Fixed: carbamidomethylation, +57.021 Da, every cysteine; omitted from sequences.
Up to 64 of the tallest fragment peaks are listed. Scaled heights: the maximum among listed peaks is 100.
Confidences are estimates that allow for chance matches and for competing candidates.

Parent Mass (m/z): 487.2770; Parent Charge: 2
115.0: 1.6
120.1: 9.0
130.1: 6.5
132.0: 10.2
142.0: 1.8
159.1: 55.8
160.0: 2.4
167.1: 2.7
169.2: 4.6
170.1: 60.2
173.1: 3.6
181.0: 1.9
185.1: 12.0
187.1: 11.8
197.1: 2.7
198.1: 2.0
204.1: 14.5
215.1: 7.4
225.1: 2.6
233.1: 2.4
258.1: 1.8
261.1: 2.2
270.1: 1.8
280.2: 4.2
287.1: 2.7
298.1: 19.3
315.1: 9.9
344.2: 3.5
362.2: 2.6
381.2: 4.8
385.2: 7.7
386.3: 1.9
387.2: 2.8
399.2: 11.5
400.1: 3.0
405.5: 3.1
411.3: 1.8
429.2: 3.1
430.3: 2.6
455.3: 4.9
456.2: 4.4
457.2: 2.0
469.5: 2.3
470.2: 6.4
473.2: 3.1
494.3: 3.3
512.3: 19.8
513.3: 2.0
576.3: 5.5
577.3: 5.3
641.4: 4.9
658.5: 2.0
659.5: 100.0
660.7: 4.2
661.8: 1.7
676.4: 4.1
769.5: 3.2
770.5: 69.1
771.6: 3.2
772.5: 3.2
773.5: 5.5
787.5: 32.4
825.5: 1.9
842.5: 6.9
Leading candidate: WQFLTLR[Label:13C(6)15N(4)] - 0.99
Modifications: a heavy SILAC label on R7
Calculated monoisotopic mass: 972.5421 Da
Precursor mass error: -2.7 ppm
Intensity explained: 42%
Protein: Leucine--tRNA ligase, cytoplasmic (LARS1, Q9P2J5)
Position in protein: 220-226
Measured neutral mass: 972.539 Da
Residues the ladder does not order: none
Ion assignments: Imm-F (120.1) | y1-H2O (167.1) | y1 (185.1) | y2-H2O (280.2) | a2 (287.1) | b2-NH3 or y2 (298.1) | b2 (315.1) | y3-H2O (381.2) | y3 (399.2) | y3 isotope (400.1) | y4-H2O (494.3) | y4 (512.3) | y4 isotope (513.3) | y5-H2O (641.4) | y5 (659.5) | y5 isotope (660.7) | b5 (676.4) | y6-H2O (769.5) | y6 (787.5)

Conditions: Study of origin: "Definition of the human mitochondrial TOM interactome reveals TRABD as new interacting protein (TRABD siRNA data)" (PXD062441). Taxon: Homo sapiens. Conditions of this sample: strain: HEK293 Flp-In T-REx; material: whole cell lysate; medium: SILAC DMEM high glucose with 10% dialyzed FBS; time: 72 h after siRNA transfection; silac mix: TRABD siRNA versus non-targeting siRNA. Protease used: trypsin. Spectra from Orbitrap Ascend, fragmentation method HCD. Fragment m/z values are accurate only to about 0.5.